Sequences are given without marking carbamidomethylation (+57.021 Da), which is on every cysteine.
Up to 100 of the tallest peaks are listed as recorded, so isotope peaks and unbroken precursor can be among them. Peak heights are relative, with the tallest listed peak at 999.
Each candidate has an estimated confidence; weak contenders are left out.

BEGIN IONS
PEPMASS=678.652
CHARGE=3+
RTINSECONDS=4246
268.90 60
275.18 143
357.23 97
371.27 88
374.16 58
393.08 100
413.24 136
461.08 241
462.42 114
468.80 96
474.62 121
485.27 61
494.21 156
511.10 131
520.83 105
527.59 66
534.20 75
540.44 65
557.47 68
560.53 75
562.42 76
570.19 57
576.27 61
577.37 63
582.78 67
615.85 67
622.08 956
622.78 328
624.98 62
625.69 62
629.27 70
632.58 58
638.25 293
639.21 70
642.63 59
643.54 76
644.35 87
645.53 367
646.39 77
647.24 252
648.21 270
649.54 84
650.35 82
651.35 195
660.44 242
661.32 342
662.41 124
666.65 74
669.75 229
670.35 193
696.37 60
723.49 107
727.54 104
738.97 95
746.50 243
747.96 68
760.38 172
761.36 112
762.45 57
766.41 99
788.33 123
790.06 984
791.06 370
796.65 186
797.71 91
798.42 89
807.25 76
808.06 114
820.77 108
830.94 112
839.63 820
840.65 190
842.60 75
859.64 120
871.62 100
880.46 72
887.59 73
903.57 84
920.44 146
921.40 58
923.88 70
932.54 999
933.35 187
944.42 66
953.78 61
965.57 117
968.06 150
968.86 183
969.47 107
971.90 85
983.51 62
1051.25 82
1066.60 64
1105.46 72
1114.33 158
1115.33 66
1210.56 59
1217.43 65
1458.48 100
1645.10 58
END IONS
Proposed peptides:
- VAWVSHDSTMCLADADKK - very high
Elemental formula: C86H136N24O29S2 | Calculated monoisotopic mass: 2032.9346 Da | Intensity explained: 44% | Cleavages seen: 13 of 17 | Measured neutral mass: 2032.934 Da
Identified fragments: 275.18 = y2; 357.23 = b3; 461.08 = y4; 576.27 = y5; 622.08 = y16³⁺; 638.25 = b11²⁺; 645.53 = y17³⁺; 647.24 = y6; 746.50 = y13²⁺; 760.38 = y7; 790.06 = y14²⁺; 839.63 = y15²⁺; 880.46 = b16²⁺; 920.44 = y8; 921.40 = y8 M+1; 932.54 = y16²⁺; 944.42 = b17²⁺; 968.06 = y17²⁺; 983.51 = b9; 1051.25 = y9; 1114.33 = b10; 1115.33 = b10 M+1; 1458.48 = b13

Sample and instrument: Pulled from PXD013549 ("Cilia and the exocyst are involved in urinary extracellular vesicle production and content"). organism=Canis lupus familiaris. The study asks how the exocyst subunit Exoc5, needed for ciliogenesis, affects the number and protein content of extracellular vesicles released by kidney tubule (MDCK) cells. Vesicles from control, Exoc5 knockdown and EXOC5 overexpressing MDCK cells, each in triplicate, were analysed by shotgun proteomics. Sample conditions: strain: MDCK; material: extracellular vesicles from conditioned medium; medium: MEM with 5% exosome-depleted FBS; extract: ultracentrifugation pellet, tryptic digest. The enzyme used for digestion was trypsin. Instrument | LTQ Orbitrap Elite. Fragments were measured at unit resolution, so match them within 0.5 m/z.